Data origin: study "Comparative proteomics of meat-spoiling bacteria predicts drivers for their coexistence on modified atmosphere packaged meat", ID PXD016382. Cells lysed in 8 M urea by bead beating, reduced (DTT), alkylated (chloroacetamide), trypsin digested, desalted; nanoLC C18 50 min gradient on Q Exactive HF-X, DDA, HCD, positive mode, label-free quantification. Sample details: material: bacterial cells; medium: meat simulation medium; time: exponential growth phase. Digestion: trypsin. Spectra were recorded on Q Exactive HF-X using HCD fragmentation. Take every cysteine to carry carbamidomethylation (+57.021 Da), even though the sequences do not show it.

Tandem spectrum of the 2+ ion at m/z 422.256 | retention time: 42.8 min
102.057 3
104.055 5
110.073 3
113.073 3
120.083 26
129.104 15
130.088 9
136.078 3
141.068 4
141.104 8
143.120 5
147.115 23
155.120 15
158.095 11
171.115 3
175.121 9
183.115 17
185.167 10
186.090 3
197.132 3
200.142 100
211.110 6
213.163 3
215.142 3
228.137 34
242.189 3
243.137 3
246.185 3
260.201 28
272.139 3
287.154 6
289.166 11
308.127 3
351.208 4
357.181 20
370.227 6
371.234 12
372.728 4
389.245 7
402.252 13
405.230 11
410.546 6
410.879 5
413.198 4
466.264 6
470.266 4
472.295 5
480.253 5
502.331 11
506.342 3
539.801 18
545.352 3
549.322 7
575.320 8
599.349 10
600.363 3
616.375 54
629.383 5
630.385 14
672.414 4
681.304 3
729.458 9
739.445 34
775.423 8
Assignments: 147.12 [y1], 260.20 [y2], 389.25 [y3], 502.33 [y4], 616.38 [y5], 729.46 [y6], 228.14 [b2], 129.10 [y1-18], 130.09 [y1-17], 242.19 [y2-18], 371.23 [y3-18], 599.35 [y5-17], 211.11 [b2-17], 200.14 [a2], 215.14 [internal-LE-28], 243.14 [internal-LE], 357.18 [internal-NLE], 470.27 [internal-INLE], 102.06 [imm(E)]
Proposed sequence: NINLEIK - near certain, 99%
Modified residues: none; Monoisotopic mass: 842.4862 Da; Matched intensity: 51%; Backbone bonds with an ion: 6 of 6; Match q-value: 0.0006; Observed mass: 842.497 Da; Order taken from the database: none